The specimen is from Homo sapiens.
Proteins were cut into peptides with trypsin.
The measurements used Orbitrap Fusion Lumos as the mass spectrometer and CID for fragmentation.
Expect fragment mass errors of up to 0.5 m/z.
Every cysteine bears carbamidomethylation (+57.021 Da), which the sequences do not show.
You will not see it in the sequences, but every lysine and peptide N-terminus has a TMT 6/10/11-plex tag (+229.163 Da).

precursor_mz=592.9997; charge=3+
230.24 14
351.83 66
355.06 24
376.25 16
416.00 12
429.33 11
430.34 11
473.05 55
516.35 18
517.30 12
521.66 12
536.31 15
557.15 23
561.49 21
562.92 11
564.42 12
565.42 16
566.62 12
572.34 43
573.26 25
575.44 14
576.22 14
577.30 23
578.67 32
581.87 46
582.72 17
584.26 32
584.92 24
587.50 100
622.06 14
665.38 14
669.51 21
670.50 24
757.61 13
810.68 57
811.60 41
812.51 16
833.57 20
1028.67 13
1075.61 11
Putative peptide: KDQNPAECK (prob. 99%)
Modified residues: only the fixed ones
Calculated mass: 1775.9809 Da
Interpreted peaks: 351.83 = b2²⁺, 376.25 = y1, 416.00 = b3²⁺, 473.05 = b4²⁺, 521.66 = b5²⁺, 536.31 = y2, 557.15 = b6²⁺, 587.50 = b1, 665.38 = y3, 833.57 = y5, 1075.61 = y7